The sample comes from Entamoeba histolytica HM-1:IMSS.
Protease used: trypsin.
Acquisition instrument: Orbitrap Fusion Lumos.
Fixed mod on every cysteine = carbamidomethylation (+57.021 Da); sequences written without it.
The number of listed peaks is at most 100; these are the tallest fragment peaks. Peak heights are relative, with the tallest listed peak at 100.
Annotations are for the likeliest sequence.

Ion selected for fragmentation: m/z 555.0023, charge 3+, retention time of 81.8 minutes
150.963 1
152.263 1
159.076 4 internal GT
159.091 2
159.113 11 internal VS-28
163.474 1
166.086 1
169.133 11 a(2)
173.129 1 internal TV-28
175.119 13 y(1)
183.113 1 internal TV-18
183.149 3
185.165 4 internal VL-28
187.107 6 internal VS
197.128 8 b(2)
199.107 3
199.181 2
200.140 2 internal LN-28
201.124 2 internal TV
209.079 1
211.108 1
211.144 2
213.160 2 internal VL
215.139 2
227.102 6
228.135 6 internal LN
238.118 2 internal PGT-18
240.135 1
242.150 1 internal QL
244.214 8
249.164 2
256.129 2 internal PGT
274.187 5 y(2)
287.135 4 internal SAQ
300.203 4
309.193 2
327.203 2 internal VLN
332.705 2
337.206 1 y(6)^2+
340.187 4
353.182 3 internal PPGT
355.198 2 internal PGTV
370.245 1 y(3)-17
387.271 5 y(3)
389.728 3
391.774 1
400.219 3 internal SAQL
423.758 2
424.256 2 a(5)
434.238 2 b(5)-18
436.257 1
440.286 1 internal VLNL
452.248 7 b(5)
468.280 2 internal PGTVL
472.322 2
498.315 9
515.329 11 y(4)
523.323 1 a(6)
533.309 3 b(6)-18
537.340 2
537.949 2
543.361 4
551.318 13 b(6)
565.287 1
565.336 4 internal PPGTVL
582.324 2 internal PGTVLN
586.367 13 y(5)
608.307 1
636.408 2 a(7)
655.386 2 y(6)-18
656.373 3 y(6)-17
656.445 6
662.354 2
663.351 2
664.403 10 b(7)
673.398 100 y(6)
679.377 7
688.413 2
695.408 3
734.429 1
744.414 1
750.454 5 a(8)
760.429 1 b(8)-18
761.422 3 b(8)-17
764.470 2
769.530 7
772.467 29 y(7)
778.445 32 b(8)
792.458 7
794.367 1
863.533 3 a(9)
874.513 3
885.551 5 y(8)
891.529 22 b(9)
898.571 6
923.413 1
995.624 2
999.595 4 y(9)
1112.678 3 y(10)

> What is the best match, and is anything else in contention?
1. VPPGTVLNLVSAQLVR, 99%

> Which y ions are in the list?
y1, y2, y3, y4, y5, y6, y7, y8, y9 and y10.

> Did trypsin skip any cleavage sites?
Zero.

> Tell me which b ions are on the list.
b2, b5, b6, b7, b8 and b9.

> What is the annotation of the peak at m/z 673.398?
The ion y(6) gives the peak at m/z 673.398; it corresponds to the last 6 residues (SAQLVR), charge 1+.